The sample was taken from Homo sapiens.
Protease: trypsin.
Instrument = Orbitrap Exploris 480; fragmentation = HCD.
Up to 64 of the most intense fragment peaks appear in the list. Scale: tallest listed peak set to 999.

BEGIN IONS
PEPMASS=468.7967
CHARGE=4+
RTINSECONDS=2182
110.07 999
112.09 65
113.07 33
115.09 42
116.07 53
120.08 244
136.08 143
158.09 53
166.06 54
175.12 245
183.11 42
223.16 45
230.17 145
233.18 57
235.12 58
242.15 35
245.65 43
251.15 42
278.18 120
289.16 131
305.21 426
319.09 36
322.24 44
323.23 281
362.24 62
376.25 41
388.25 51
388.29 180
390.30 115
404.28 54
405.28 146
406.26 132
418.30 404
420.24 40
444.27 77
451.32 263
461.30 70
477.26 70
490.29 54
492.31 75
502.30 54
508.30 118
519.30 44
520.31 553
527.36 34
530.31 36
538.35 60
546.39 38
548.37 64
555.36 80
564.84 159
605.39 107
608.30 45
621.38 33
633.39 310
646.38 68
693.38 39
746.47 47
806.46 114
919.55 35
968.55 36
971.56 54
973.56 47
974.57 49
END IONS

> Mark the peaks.
175.12 (y1 +R); 289.16 (y2 +N); 530.31 (y4 +QL); 538.35 (y6^2 +IK[+304.2071]); 418.30 (b1 +[+304.2071]-I); 555.36 (b2 +H); 278.18 (b2^2); 158.09 (y1-NH3); 390.30 (a1); 527.36 (a2); 110.07 (H immonium); 112.09 (R-NH3 immonium); 305.21 (intact tag)

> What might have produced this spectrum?
[+304.2071]-IHLEIK[+304.2071]QLNR
Probability correct: 0.99

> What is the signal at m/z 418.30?
The m/z 418.30 peak is b1, meaning the first residue (I), charge 1+.

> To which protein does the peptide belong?
Protein ERGIC-53 (LMAN1, P49257), residues 341 to 350.